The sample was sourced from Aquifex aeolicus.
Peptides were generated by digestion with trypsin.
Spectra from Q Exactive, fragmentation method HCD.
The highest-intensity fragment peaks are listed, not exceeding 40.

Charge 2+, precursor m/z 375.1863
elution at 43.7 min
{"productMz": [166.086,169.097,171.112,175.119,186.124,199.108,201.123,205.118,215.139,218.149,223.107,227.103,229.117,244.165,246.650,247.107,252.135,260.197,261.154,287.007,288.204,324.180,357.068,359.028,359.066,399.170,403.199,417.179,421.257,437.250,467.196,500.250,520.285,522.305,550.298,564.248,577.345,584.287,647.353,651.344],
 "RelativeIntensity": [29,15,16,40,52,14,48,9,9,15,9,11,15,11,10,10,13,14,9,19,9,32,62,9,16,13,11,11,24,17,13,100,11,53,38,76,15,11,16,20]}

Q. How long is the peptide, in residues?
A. Its length is 7 residues.

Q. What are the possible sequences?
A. GKPPGM(+15.99)F
Est. probability: 98%
Other possibilities: none in contention

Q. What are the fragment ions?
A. y1 166.086 | b2-NH3 169.097 | b2 186.124 | int. PPG 252.135 | int. PPGM(+15.99) 399.170 | y4-CH4SO 403.199 | b5 437.250 | y4 467.196 | y5-CH4SO 500.250 | b6-CH4SO 520.285 | y5 564.248 | b6 584.287

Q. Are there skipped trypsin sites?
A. The peptide contains none.